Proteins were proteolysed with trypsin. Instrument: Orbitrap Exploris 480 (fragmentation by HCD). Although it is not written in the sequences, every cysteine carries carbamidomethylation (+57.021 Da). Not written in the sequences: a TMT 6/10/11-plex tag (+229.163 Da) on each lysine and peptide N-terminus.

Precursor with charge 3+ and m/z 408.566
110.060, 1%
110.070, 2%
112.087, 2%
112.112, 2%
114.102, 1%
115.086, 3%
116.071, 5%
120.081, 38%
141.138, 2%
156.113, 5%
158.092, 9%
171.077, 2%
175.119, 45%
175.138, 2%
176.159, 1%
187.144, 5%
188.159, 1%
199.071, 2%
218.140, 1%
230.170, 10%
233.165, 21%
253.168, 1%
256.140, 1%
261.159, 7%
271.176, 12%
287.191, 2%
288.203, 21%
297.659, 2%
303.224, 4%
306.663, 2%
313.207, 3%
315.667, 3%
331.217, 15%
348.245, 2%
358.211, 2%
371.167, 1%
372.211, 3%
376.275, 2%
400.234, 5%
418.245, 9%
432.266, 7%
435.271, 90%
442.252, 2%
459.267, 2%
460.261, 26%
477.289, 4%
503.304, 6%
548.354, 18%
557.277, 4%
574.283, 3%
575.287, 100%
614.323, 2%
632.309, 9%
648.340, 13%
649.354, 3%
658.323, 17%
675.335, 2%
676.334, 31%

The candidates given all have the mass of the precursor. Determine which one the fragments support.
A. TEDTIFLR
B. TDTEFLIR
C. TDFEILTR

Best fit: A
Count the b and y ions that match: 9 for A, 5 for B and 2 for C.

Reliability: 99%
Interpreted peaks: 112.087 [immonium R-17] | 120.081 [immonium F] | 158.092 [y1-17] | 175.119 [y1] | 218.140 [y3^2+] | 230.170 [cleaved tag] | 233.165 [internal-IF-28] | 261.159 [internal-IF] | 271.176 [y2-17] | 288.203 [y2] | 303.224 [a1] | 331.217 [b1] | 418.245 [y3-17] | 432.266 [a2] | 435.271 [y3] | 442.252 [b2-18] | 460.261 [b2] | 548.354 [y4] | 557.277 [b3-18] | 575.287 [b3] | 648.340 [a4] | 658.323 [b4-18] | 676.334 [b4]